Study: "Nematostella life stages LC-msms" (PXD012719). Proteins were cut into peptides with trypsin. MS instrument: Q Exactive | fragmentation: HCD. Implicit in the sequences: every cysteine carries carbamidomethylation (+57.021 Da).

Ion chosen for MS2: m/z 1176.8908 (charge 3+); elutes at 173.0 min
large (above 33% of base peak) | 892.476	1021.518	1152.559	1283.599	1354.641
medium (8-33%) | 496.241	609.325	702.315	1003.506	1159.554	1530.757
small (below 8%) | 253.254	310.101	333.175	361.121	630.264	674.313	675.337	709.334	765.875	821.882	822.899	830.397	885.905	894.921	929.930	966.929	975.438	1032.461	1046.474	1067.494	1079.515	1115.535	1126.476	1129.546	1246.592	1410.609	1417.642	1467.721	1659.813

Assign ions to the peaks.
y3+ = 333.175, y4+ = 496.241, y5+ = 609.325, a6+ = 674.313, internal PSVLYD = 675.337, b6+ = 702.315, b13++ = 709.334, b14++ = 765.875, b15-NH3++ = 821.882, b7+ = 830.397, b16-H2O++ = 885.905, y8+ = 892.476, b16++ = 894.921, y9-H2O+ = 1003.506, y9+ = 1021.518, b9+ = 1046.474, b19-NH3++ = 1079.515, y10+ = 1152.559, b10+ = 1159.554, b11+ = 1246.592, y11+ = 1283.599, y12+ = 1354.641, b13+ = 1417.642, y13+ = 1467.721, b14+ = 1530.757, b15+ = 1659.813

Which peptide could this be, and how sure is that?
#1 DLMNDLKSELSGNLEECLLAMMEPSVLYDAK 99%